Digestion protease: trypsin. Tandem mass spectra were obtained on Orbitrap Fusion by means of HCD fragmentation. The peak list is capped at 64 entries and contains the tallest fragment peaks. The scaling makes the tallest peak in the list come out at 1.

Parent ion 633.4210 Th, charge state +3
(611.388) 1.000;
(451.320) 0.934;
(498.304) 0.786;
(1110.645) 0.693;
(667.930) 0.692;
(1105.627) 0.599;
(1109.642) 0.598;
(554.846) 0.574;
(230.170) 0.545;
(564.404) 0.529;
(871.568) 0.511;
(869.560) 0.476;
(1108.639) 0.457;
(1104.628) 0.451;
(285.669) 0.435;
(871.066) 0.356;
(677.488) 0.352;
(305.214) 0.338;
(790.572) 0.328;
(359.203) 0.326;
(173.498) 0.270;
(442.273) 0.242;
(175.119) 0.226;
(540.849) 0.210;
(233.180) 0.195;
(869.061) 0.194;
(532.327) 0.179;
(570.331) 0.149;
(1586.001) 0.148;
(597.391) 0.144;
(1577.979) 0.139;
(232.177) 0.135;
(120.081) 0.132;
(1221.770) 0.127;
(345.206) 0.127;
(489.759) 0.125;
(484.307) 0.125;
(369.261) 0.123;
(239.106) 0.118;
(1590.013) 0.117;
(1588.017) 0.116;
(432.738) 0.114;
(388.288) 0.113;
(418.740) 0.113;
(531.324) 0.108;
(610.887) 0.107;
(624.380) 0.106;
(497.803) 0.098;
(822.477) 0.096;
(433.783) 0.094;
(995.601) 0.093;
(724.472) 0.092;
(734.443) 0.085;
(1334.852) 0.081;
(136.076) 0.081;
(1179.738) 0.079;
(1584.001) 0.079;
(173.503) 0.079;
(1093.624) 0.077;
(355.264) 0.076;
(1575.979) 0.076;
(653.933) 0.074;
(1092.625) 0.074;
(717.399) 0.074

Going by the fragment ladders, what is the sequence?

Charge 3+ and m/z 633.4210 put the neutral mass of the precursor at 1897.241 Da.

For the y series, read from the C-terminus and start from water plus a proton (19.018):
y1 451.320: +432.302 = K(+304.21)
y2 564.404: +113.084 = L/I
y3 677.488: +113.084 = L/I
y4 790.572: +113.084 = L/I
From the final y ion to the full peptide (MH+): 1107.68 = a stretch that the mass alone does not identify

b-ion series, N-terminus onward, starting at 1.007 (a proton):
b 995.601: +994.594 = a stretch that the mass alone does not identify
b 1221.770: +226.169 = perhaps L/I + L/I
b 1334.852: +113.082 = L/I
What remains between the final b ion and the whole peptide (MH+, less water)? 545.39 = a gap consistent with K(+304.21) + L/I

Between the cleavages of b 995.601 and y 790.572, by the precursor mass: 113.08 = L/I

These singly charged ions give only part of the sequence: <gap 994.594>LLLLK[TMTpro]. L is written for L/I.

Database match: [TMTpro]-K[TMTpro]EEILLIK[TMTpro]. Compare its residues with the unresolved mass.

[TMTpro]-K[TMTpro]EE accounts for the 994.594 gap (calc. 994.594).
The whole peptide comes to 1897.243 Da, against 1897.241 measured.

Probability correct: 85%
Alternatives: [TMTpro]-K[TMTpro]EELILIK[TMTpro], 15%
Identified fragments (first sequence):
| m/z | ion |
|---|---|
| 305.214 | tag ion |
| 369.261 | b1 2+ |
| 433.783 | b2 2+ |
| 451.320 | y1 |
| 498.304 | b3 2+ |
| 554.846 | b4 2+ |
| 564.404 | y2 |
| 611.388 | b5 2+ |
| 667.930 | b6 2+ |
| 677.488 | y3 |
| 724.472 | b7 2+ |
| 790.572 | y4 |
| 995.601 | b3 |
| 1221.770 | b5 |
| 1334.852 | b6 |